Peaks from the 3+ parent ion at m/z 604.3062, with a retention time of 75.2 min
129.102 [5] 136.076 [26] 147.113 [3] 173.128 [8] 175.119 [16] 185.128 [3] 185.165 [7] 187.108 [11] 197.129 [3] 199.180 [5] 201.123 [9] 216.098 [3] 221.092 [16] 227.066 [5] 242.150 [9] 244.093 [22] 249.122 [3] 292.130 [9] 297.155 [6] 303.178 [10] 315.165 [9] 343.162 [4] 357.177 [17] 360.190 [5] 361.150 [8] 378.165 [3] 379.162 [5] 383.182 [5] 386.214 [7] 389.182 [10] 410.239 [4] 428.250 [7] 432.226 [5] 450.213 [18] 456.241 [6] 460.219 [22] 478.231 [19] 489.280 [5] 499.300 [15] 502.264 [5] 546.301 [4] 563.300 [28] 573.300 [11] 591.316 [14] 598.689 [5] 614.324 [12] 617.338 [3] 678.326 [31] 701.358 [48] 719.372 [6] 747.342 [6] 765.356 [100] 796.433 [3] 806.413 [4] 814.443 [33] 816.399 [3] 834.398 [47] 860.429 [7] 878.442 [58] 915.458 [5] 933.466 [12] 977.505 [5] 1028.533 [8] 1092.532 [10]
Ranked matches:
1) YGASVIQDVLSDLM(ox)QR - 0.99
Modifications: oxidation on M14
Molecular formula: C77H127N21O27S
Matched intensity: 90%
Cleavages seen: 14 of 15
Taxon: Photorhabdus laumondii
Fragment ions:
765.356  y6
878.442  y7
701.358  b7-H2O
834.398  b8
814.443  y7-CH4SO
678.326  y5
563.300  y4
136.076  imm. Y
244.093  internal-QD
460.219  b5-H2O
478.231  b5
450.213  y3
357.177  internal-IQD
175.119  y1
221.092  b2
499.300  y4-CH4SO
591.316  b6
614.324  y5-CH4SO
933.466  b9
187.108  internal-SV
573.300  b6-H2O
389.182  internal-LM(ox)Q
1092.532  y9
303.178  y2
292.130  b3
201.123  internal-LS
242.150  internal-IQ
315.165  internal-GASV
173.128  internal-LS-CO
1028.533  b10-H2O
361.150  b4-H2O
428.250  internal-SVIQ
386.214  y3-CH4SO
860.429  y7-H2O
456.241  internal-VIQD
747.342  y6-H2O
719.372  b7
915.458  b9-H2O
977.505  y8
383.182  y6++
379.162  b4
343.162  internal-QDV
806.413  a8
216.098  internal-GAS

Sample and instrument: Origin (species): Photorhabdus laumondii. Digestion enzyme: trypsin. The instrument in this experiment was Q Exactive.